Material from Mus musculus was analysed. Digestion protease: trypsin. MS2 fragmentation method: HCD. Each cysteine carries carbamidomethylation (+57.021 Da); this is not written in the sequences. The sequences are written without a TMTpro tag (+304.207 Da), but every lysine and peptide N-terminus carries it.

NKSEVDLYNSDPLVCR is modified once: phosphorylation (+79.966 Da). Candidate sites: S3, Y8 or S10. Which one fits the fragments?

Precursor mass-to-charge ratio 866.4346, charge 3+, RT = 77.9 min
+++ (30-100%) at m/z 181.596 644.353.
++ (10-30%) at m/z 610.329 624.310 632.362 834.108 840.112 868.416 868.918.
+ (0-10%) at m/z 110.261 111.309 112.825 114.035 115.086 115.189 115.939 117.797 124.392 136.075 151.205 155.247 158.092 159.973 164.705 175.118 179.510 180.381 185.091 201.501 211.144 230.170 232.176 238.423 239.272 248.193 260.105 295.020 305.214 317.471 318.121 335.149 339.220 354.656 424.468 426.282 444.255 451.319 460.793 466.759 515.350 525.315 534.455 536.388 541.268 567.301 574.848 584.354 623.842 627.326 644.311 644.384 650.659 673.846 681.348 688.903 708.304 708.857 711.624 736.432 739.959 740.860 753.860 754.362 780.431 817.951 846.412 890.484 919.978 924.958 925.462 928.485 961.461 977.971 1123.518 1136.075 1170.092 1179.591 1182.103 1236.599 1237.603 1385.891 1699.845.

S3 bears the modification, and the peptide is NKS[+79.9663]EVDLYNSDPLVCR. The observation of b6++ at 681.348, y9 at 1123.518 and y10 at 1236.599 is consistent with S3 and inconsistent with Y8. The evidence from b6++ at 681.348, y9 at 1123.518 and y10 at 1236.599 fits S3 and not S10.

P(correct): 99%
Fragment assignments:
| m/z | ion |
|---|---|
| 136.075 | imm(Y) |
| 158.092 | y1-NH3 |
| 175.118 | y1 |
| 305.214 | tag ion |
| 318.121 | y2-NH3 |
| 335.149 | y2 |
| 426.282 | b2++ |
| 460.793 | b3-H3PO4++ |
| 525.315 | b4-H3PO4++ |
| 574.848 | b5-H3PO4++ |
| 623.842 | b5++ |
| 627.326 | y5-NH3 |
| 632.362 | b6-H3PO4++ |
| 644.353 | y5 |
| 681.348 | b6++ |
| 688.903 | b7-H3PO4++ |
| 846.412 | y7 |
| 928.485 | b11-H3PO4++ |
| 1123.518 | y9 |
| 1236.599 | y10 |